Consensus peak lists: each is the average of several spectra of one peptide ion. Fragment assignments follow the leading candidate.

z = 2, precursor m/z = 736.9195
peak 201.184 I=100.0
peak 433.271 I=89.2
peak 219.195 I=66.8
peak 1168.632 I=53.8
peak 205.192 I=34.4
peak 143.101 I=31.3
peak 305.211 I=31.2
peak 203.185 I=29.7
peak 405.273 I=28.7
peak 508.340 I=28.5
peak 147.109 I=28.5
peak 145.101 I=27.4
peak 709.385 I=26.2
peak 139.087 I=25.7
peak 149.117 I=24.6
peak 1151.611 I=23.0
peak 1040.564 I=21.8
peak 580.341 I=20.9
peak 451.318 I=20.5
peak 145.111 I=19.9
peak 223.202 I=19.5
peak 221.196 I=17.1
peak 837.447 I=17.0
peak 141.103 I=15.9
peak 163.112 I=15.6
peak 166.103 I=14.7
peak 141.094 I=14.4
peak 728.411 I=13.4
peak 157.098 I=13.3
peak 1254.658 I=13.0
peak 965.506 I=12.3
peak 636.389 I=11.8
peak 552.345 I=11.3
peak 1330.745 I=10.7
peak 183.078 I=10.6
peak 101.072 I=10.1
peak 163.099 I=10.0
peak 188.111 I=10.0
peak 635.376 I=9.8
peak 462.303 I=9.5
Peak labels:
y1+ 451.318
y2+ 508.340
y6+ 1040.564
b1+ 433.271
b2+ 580.341
b3+ 709.385
b4+ 837.447
b5+ 965.506
a1+ 405.273
a2+ 552.345
parent-NH3++ 728.411
imm Q 101.072
tag ion 305.211
Top hit: [iTRAQ8plex]-QFEQQGK[iTRAQ8plex]
P(correct): 99%
Not ruled out: none found
Elemental formula: C51[13C]14H105N17[15N]2O19
Monoisotopic mass: 1471.8245 Da
Matched intensity: 33%
Cleavages seen: 6 of 6

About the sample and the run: Sample origin: Escherichia coli. Fragmentation: HCD.